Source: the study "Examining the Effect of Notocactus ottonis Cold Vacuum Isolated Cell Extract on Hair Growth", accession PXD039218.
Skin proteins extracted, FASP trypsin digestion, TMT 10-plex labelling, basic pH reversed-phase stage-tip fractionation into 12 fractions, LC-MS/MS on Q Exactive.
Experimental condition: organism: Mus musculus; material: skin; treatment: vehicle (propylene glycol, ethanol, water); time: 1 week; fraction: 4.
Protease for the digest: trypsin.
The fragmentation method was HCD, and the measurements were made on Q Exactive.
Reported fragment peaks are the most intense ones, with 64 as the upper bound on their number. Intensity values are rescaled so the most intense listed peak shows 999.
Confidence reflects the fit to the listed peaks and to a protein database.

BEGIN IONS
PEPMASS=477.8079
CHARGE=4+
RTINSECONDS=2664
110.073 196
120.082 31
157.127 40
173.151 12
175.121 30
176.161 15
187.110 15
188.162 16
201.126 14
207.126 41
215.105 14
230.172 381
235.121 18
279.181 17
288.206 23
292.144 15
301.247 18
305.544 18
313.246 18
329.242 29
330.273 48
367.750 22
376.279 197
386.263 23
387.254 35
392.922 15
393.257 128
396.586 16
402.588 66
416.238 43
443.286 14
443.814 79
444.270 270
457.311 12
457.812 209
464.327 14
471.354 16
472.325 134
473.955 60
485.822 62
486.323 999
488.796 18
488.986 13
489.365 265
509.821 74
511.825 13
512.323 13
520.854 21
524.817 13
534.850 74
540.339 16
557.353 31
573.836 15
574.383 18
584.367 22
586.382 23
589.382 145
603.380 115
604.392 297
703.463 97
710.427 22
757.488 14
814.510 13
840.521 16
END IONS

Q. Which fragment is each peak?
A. 376.279 y1 +K(tmt); 489.365 y2 +L; 604.392 y3 +D; 703.463 y4 +V; 840.521 y5 +H; 488.986 y9+++; 329.242 b1 +(tmt)-V; 444.270 b2 +D; 557.353 b3 +L; 457.812 b4++ +K(tmt); 486.323 b5++ +G; 534.850 b6++ +P; 603.380 b7++ +H; 402.588 b7+++; 710.427 b9++ +VD; 473.955 b9+++; 471.354 y2-H2O; 586.382 y3-H2O; 488.796 y7-H2O++; 301.247 a1; 187.110 int VD-CO; 207.126 int PH-CO; 215.105 int VD; 235.121 int PH; 292.144 int GPH; 110.073 imm H; 230.172 cleaved tag

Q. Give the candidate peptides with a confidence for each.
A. (tmt)-VDLK(tmt)GPHVDLK(tmt) (99%)

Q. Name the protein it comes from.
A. AHNAK nucleoprotein 2 (Ahnak2, A0A7N9VR94, Mus musculus), residues 603 to 613.

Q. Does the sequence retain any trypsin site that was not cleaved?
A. Uncut after K4; total 1.

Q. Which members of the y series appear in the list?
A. y1, y2, y3, y4, y5 and y9.